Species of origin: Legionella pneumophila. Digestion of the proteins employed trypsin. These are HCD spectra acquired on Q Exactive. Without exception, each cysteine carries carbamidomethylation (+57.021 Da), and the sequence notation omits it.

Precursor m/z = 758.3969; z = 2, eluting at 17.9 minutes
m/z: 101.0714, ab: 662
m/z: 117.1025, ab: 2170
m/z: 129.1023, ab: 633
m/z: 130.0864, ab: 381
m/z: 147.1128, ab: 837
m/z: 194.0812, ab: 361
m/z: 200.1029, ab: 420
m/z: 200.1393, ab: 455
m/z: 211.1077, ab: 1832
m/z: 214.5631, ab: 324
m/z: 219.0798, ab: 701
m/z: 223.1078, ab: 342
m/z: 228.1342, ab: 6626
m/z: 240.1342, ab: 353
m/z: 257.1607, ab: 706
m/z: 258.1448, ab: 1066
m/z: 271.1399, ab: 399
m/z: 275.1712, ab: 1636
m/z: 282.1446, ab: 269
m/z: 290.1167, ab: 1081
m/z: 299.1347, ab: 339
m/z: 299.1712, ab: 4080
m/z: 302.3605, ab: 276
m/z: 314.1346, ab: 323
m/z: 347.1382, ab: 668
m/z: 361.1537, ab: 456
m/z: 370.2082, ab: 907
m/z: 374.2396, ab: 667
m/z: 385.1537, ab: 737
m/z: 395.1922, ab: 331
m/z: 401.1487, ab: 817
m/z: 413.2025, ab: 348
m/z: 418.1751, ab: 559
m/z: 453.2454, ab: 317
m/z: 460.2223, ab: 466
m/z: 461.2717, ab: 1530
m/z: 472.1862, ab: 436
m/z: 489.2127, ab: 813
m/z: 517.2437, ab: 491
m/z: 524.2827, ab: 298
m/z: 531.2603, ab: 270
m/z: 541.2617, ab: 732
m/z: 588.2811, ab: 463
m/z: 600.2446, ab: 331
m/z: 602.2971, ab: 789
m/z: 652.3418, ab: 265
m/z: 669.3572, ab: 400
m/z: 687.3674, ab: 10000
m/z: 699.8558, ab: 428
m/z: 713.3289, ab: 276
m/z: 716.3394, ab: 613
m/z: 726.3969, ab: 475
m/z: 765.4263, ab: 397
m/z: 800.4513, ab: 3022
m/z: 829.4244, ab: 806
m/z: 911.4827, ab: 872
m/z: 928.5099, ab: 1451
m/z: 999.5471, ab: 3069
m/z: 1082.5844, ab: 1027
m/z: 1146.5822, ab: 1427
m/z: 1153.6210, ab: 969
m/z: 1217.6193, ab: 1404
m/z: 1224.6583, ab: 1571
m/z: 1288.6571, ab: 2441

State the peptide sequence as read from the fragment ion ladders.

In neutral form, the 2+ precursor at m/z 758.3969 has a mass of 1514.779 Da.

The y ladder begins at 19.018 (water plus a proton) and is read from the C-terminus:
y1 147.1128: +128.0950 = K
y2 275.1712: +128.0584 = Q
y3 374.2396: +99.0684 = V
y4 461.2717: +87.0321 = S
y6 687.3674: +226.0957 = a mass that would fit E + P
y7 800.4513: +113.0839 = L/I
y8 928.5099: +128.0586 = Q
y9 999.5471: +71.0372 = A
y10 1146.5822: +147.0351 = M(+15.99)
y11 1217.6193: +71.0371 = A
y12 1288.6571: +71.0378 = A
Delta (MH+ - last y): 227.13 = a mass that would fit A + R, or L/I + N, or Q + V

Start at 1.007 (a proton) and follow the b series from the N-terminus:
b2 228.1342: +227.1269 = a mass that would fit A + R, or L/I + N, or Q + V
b3 299.1712: +71.0370 = A
b4 370.2082: +71.0370 = A
b5 517.2437: +147.0355 = M(+15.99)
b6 588.2811: +71.0374 = A
b7 716.3394: +128.0583 = Q
b8 829.4244: +113.0850 = L/I

Putting the steps together: <227.1269>AAM[Oxidation]AQL<226.0957>SVQK. This is not a full sequence. Leu and Ile weigh the same, so both are written L.

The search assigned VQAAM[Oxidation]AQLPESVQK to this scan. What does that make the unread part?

Gap 227.1269 -> VQ (227.127)
Gap 226.0957 -> PE (226.095)
The peptide's calculated mass is 1514.776 Da.

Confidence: firm, 99%
Peak assignments:
mz,ion
101.0714,immonium Q
129.1023,y1-H2O+
130.0864,y1-NH3+
147.1128,y1+
200.1029,internal QA
200.1393,a2+
211.1077,b2-NH3+
219.0798,internal AM[Oxidation]
228.1342,b2+
257.1607,y2-H2O+
258.1448,y2-NH3+
271.1399,internal QAA
275.1712,y2+
282.1446,b3-NH3+
290.1167,internal AAM[Oxidation]
299.1712,b3+
314.1346,internal PES
347.1382,internal M[Oxidation]AQ
361.1537,internal AAM[Oxidation]A
370.2082,b4+
374.2396,y3+
413.2025,internal PESV
418.1751,internal QAAM[Oxidation]
453.2454,b5-CH4SO+
460.2223,internal M[Oxidation]AQL
461.2717,y4+
517.2437,b5+
524.2827,b6-CH4SO+
541.2617,internal PESVQ
588.2811,b6+
652.3418,b7-CH4SO+
669.3572,y6-H2O+
687.3674,y6+
699.8558,y13-H2O++
716.3394,b7+
726.3969,parent-CH4SO++
765.4263,b8-CH4SO+
800.4513,y7+
829.4244,b8+
911.4827,y8-NH3+
928.5099,y8+
999.5471,y9+
1082.5844,y10-CH4SO+
1146.5822,y10+
1153.6210,y11-CH4SO+
1217.6193,y11+
1224.6583,y12-CH4SO+
1288.6571,y12+